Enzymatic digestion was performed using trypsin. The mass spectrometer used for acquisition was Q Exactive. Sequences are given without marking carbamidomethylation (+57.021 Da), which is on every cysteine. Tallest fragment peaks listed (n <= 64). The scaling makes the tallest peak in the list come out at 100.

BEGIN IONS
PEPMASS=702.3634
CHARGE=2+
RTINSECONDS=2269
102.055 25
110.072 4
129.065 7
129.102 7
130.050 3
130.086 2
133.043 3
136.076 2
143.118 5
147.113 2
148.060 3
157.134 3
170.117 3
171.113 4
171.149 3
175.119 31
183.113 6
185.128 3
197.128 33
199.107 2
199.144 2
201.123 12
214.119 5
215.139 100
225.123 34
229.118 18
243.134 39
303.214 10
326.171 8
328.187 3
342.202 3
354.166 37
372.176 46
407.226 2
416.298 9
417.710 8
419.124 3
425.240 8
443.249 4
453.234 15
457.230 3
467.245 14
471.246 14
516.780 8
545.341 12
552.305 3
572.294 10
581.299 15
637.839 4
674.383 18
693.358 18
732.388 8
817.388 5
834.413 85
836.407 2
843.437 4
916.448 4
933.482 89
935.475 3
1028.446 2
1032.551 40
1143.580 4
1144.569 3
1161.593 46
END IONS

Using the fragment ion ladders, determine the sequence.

Precursor record: m/z 702.3634 | charge 2+ | neutral mass 1402.712 Da.

Take water plus a proton (19.018) as the start and read the y series from the C-terminus:
y1 175.119: +156.101 = R
y2 303.214: +128.095 = K
y3 416.298: +113.084 = L/I
y4 545.341: +129.043 = E
y5 674.383: +129.042 = E
y6 834.413: +160.030 = C(+57.02)
y7 933.482: +99.069 = V
y8 1032.551: +99.069 = V
y9 1161.593: +129.042 = E
Remainder from the last y ion to MH+: 242.13 = a gap consistent with E + L/I, or K + N

Take a proton (1.007) as the start and read the b series from the N-terminus:
b2 243.134: +242.127 = a gap consistent with E + L/I, or K + N
b3 372.176: +129.042 = E
b4 471.246: +99.070 = V

The steps fix [gap 242.127]EVVCEELKR, where a mass stands for residues that they leave open. L is written for L/I.

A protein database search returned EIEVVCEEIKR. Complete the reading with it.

Gap 242.127 -> EI (242.127)
Total: 1402.713 Da calculated, 1402.712 Da from the precursor.

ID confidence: high, 99%
Marked peaks: 102.055 a1 | 133.043 immonium C(cam) | 171.149 int. VV-CO | 175.119 y1 | 199.144 int. VV | 201.123 int. EV-CO | 215.139 a2 | 225.123 b2-H2O | 229.118 int. EV | 243.134 b2 | 303.214 y2 | 328.187 int. EVV | 342.202 int. IEV | 354.166 b3-H2O | 372.176 b3 | 416.298 y3 | 417.710 y6^2 | 419.124 int. CEE | 443.249 a4 | 453.234 b4-H2O | 467.245 y7^2 | 471.246 b4 | 516.780 y8^2 | 545.341 y4 | 552.305 b5-H2O | 572.294 y9-H2O^2 | 581.299 y9^2 | 637.839 y10^2 | 674.383 y5 | 693.358 precursor-H2O^2 | 817.388 y6-NH3 | 834.413 y6 | 916.448 y7-NH3 | 933.482 y7 | 1032.551 y8 | 1143.580 y9-H2O | 1144.569 y9-NH3 | 1161.593 y9